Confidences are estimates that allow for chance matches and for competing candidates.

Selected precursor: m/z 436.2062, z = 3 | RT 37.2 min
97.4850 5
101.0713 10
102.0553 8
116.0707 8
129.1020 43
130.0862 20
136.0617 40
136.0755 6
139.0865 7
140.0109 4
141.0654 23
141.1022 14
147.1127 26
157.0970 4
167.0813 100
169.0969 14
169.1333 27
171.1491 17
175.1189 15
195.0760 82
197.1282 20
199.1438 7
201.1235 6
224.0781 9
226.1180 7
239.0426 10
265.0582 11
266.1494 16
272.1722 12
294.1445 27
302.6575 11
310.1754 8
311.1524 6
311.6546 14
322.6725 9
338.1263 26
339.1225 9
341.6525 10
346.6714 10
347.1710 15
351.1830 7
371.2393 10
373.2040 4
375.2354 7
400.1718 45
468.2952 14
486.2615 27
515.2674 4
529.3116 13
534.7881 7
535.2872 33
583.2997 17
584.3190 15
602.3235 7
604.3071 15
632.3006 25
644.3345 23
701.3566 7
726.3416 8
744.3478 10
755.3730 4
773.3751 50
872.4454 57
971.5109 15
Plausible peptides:
1. AS[+79.9663]PVVEDRPEK (very strong)
Elemental formula: C52H88N15O22P
Error: +0.1 ppm
Explained intensity: 30%
Observed mass: 1305.597 Da
Peaks accounted for:
mz,ion
102.0553,imm(E)
129.1020,y1-H2O
130.0862,y1-NH3
141.0654,b2-H3PO4
147.1127,y1
239.0426,b2
322.6725,y5²⁺
373.2040,y3
486.2615,y8²⁺
529.3116,y4
534.7881,y9²⁺
644.3345,y5
755.3730,y6-H2O
773.3751,y6
872.4454,y7
971.5109,y8

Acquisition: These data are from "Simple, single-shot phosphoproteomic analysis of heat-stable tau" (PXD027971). Organisms in this study: Macaca mulatta and Rattus norvegicus. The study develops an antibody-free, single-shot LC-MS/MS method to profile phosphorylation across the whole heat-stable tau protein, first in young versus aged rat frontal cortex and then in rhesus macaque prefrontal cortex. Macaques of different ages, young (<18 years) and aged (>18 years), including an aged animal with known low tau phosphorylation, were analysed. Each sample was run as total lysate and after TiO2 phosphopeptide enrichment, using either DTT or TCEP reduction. Sample conditions: material: dorsolateral prefrontal cortex; time: 25.3 years of age; age group: aged; extract: heat-stable fraction, TiO2 phosphopeptide enrichment. The proteins underwent trypsin digestion. Tandem mass spectra were obtained on Q Exactive.